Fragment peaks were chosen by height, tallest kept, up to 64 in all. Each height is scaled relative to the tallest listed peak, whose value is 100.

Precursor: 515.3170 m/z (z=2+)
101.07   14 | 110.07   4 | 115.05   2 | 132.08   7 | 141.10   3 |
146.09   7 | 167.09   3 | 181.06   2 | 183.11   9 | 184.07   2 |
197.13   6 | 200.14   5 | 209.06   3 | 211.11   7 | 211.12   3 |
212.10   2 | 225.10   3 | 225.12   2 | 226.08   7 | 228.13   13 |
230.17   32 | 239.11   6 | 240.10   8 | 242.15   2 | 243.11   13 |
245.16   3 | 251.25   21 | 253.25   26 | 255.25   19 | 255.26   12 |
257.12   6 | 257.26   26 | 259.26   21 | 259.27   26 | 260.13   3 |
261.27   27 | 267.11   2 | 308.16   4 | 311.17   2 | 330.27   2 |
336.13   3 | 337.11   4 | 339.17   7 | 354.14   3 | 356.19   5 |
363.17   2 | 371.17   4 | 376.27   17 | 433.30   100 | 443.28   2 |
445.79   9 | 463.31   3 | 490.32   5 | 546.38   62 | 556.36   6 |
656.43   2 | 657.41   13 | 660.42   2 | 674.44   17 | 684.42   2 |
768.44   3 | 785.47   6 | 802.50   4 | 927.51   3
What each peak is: 376.27 y1 +K[TMT6plex], 433.30 y2 +G, 546.38 y3 +L, 674.44 y4 +Q, 802.50 y5 +Q, 228.13 b2 +IN, 356.19 b3 +Q, 657.41 y4-NH3, 785.47 y5-NH3, 211.11 b2-NH3, 339.17 b3-NH3, 200.14 a2, 371.17 int. NQQ, 101.07 Q immonium, 230.17 tag ion
Candidate: INQQLGK[TMT6plex] (near certain)
PTMs: a TMT 6/10/11-plex tag on K7 | Molecular formula: C42[13C]4H81N12[15N]O13 | Explained intensity: 47% | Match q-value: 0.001 | Protein: Far upstream element-binding protein (MGAL_10B027877, A0A8B6FWW3) | Position in protein: 81-87 | Order not shown by the fragments: I1-N2

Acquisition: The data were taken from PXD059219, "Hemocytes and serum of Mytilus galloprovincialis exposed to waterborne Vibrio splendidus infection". The sample is from Mytilus galloprovincialis. Mediterranean mussels were challenged with waterborne Vibrio splendidus for 24 hours and hemolymph proteomes were compared with unchallenged controls. Hemocytes and serum were analysed separately, each as a TMT 10-plex of 5 control and 5 infected pools, fractionated into 8 high-pH fractions. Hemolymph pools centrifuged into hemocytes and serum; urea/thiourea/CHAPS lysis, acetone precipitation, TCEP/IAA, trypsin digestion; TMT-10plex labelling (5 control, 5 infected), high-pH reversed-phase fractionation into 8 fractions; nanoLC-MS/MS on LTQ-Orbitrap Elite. Sample conditions: run type: fraction series; material: hemocytes; tmt mix: 5 control and 5 Vibrio splendidus infected pools; fraction: high pH fraction 4. For digestion, trypsin was used. MS/MS acquired on LTQ Orbitrap Elite.